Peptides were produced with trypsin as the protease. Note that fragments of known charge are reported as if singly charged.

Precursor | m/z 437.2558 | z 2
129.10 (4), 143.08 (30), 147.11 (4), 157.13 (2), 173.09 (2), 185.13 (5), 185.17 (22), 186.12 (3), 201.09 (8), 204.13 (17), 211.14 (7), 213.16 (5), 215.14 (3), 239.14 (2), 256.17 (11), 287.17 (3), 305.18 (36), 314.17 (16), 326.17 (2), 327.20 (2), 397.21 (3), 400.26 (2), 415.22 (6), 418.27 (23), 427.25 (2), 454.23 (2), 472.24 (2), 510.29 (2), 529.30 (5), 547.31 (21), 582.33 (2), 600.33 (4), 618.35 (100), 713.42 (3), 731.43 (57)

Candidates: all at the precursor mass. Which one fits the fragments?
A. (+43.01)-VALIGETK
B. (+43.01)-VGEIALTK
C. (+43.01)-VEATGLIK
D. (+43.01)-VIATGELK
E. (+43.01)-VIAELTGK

(E)
Matched b and y ions: 5 for A, 3 for B, 3 for C, 7 for D and 10 for E.

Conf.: 0.85
Fragment ions: y1-H2O = 129.10, b1 = 143.08, y1 = 147.11, internal IA-CO = 157.13, internal AE-CO = 173.09, internal IA = 185.13, y2-H2O = 186.12, internal AE = 201.09, y2 = 204.13, internal LT = 215.14, b2 = 256.17, y3-H2O = 287.17, y3 = 305.18, internal IAE = 314.17, b3 = 327.20, y4-H2O = 400.26, internal AELT = 415.22, y4 = 418.27, internal IAEL = 427.25, y5-H2O = 529.30, y5 = 547.31, y6-H2O = 600.33, y6 = 618.35, y7-H2O = 713.42, y7 = 731.43